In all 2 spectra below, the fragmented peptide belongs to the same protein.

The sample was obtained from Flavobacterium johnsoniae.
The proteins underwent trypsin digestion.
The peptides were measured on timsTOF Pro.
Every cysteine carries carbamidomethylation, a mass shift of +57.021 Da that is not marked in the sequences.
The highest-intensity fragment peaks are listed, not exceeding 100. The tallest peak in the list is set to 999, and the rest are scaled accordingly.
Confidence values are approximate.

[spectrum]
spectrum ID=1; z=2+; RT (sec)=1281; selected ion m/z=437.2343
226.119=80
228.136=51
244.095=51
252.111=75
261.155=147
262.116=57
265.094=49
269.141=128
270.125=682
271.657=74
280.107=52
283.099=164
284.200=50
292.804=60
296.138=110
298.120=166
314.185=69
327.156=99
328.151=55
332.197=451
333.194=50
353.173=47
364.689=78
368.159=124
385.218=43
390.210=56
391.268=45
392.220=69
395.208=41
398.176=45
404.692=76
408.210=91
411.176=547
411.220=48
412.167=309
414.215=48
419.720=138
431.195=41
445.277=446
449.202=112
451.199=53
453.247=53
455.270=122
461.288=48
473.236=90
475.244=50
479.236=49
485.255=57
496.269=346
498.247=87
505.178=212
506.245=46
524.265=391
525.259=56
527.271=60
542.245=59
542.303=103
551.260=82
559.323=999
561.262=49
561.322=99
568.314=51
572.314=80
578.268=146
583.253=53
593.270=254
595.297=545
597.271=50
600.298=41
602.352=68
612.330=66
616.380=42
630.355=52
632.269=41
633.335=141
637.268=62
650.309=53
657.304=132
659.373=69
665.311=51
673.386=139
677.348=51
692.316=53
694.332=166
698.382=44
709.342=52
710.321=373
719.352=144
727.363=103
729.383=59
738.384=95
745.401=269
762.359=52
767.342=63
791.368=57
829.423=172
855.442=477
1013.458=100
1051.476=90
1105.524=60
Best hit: QWNLANK
Match probability: 0.99
Also possible: none close
Fragment annotation:
y(2)	261.155
b(2)-NH3	298.120
y(3)-H2O	314.185
y(3)	332.197
y(6)-NH3++	364.689
b(3)-H2O	411.176
b(3)-NH3	412.167
internal WNL	414.215
y(4)	445.277
internal WNLA	485.255
b(4)-H2O	524.265
y(5)-NH3	542.303
y(5)	559.323
b(5)-H2O	595.297
b(6)-H2O	709.342
b(6)-NH3	710.321
b(6)	727.363
y(6)	745.401

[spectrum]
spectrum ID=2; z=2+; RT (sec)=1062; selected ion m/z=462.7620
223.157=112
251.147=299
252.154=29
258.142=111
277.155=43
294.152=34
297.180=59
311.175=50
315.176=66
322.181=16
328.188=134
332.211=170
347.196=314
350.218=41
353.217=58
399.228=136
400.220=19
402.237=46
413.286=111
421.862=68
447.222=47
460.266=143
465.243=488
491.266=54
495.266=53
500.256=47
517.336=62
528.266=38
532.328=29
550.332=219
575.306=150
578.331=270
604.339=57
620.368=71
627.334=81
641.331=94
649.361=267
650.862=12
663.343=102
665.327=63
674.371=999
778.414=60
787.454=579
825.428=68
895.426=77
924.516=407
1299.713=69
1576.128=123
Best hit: HIVDIAEK
Match probability: 0.99
Also possible: none close
Fragment annotation:
a(2)	223.157
b(2)	251.147
y(2)-H2O	258.142
internal IVD	328.188
b(3)-H2O	332.211
y(3)	347.196
b(3)	350.218
b(4)	465.243
a(5)	550.332
y(5)	575.306
b(5)	578.331
b(6)	649.361
y(6)	674.371
b(7)	778.414
y(7)	787.454
parent	924.516

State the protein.
Peptidase T (pepT, A0A1M5PV13).

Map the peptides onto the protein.
QWNLANK (31-37), HIVDIAEK (336-343).

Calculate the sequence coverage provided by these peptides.
The peptides cover 15 of the 425 residues, i.e. 4%.